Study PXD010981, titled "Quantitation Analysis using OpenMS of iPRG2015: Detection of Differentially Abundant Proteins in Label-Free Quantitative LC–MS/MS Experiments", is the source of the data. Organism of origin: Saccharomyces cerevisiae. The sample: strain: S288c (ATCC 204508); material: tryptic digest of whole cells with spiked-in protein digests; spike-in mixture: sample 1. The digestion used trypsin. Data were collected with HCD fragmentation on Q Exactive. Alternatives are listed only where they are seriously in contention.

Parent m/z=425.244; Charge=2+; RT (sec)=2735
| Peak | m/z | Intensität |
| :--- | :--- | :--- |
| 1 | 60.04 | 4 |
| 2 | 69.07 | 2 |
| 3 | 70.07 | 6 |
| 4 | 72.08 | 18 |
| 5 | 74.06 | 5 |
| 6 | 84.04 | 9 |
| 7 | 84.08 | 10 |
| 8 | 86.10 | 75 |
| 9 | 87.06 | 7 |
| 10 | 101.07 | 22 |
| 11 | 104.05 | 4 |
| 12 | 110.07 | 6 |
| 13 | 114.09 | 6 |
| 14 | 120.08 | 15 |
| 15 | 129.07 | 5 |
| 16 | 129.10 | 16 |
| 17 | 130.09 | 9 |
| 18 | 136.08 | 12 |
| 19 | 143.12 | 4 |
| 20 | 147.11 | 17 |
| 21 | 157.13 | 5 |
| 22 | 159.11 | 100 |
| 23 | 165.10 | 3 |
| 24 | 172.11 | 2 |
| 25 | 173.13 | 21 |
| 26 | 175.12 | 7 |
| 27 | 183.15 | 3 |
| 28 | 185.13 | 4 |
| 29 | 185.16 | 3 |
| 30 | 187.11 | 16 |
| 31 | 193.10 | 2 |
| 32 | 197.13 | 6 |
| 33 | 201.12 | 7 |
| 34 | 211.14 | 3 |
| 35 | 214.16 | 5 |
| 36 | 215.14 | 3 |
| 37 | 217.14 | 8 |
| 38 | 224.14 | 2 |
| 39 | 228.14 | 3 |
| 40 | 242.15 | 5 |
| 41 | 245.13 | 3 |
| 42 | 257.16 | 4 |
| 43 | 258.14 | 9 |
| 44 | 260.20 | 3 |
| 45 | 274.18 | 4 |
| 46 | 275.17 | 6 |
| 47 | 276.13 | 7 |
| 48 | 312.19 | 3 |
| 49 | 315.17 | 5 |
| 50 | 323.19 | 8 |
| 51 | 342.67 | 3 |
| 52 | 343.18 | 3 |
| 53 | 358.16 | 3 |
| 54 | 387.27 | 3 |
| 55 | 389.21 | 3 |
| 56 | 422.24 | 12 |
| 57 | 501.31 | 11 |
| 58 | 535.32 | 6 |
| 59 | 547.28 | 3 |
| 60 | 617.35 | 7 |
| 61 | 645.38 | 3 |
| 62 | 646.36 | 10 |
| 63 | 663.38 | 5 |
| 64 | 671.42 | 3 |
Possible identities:
1. SVQIFQK - near certain, 99%
Mods: none; Chemical formula: C39H64N10O11; Theoretical neutral mass: 848.4756 Da; Cleavages seen: 5 of 6; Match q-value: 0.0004; Species: Saccharomyces cerevisiae
Peaks accounted for:
60.04  a1
72.08  imm. V
84.04  imm. Q-NH3
84.08  imm. K-NH3
86.10  imm. L/I
101.07  imm. Q
120.08  imm. F
129.10  y1-H2O
130.09  y1-NH3
147.11  y1
159.11  a2
187.11  b2
214.16  int. QI-CO
242.15  int. QI
257.16  y2-H2O
258.14  y2-NH3
275.17  y2
276.13  int. FQ
315.17  b3
422.24  y3
535.32  y4
646.36  y5-NH3
663.38  y5